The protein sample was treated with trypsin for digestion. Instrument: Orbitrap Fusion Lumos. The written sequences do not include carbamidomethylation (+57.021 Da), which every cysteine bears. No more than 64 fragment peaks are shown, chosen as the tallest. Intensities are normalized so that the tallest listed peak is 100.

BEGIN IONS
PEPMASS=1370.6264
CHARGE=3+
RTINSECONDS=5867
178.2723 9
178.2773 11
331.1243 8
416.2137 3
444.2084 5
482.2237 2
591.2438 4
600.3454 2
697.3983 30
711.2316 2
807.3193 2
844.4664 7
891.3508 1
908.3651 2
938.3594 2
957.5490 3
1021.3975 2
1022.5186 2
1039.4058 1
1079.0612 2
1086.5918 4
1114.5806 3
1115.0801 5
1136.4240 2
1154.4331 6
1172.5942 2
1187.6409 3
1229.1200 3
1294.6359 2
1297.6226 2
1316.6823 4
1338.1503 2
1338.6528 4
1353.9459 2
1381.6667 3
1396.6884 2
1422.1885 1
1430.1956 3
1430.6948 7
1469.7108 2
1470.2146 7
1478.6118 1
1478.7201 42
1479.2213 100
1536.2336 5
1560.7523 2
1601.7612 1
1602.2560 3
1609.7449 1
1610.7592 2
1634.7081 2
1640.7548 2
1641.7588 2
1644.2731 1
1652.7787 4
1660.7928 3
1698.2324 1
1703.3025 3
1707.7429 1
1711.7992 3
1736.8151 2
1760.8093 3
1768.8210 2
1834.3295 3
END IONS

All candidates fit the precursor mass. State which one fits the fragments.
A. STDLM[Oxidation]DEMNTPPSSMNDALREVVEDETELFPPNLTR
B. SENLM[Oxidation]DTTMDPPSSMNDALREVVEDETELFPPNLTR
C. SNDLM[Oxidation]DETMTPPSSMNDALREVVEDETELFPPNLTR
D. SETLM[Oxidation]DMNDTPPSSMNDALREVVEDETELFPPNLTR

B

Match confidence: almost certain
Fragment annotation:
600.3454 y5
697.3983 y6
844.4664 y7
957.5490 y8
1086.5918 y9
1187.6409 y10
1316.6823 y11
1560.7523 y13
1022.5186 y17 2+
1079.0612 y18 2+
1114.5806 y19 2+
1229.1200 y21 2+
1294.6359 y22 2+
1338.1503 y23 2+
1381.6667 y24 2+
1430.1956 y25 2+
1478.7201 y26 2+
1536.2336 y27 2+
1601.7612 y28 2+
331.1243 b3
444.2084 b4
591.2438 b5
807.3193 b7
908.3651 b8
1039.4058 b9
1154.4331 b10
1469.7108 y26-H2O 2+
1470.2146 y26-NH3 2+
1021.3975 b9-H2O
1136.4240 b10-H2O
1698.2324 b30-H2O 2+
416.2137 a4
1115.0801 y19 2+ isotope
1338.6528 y23 2+ isotope
1430.6948 y25 2+ isotope
1479.2213 y26 2+ isotope
1602.2560 y28 2+ isotope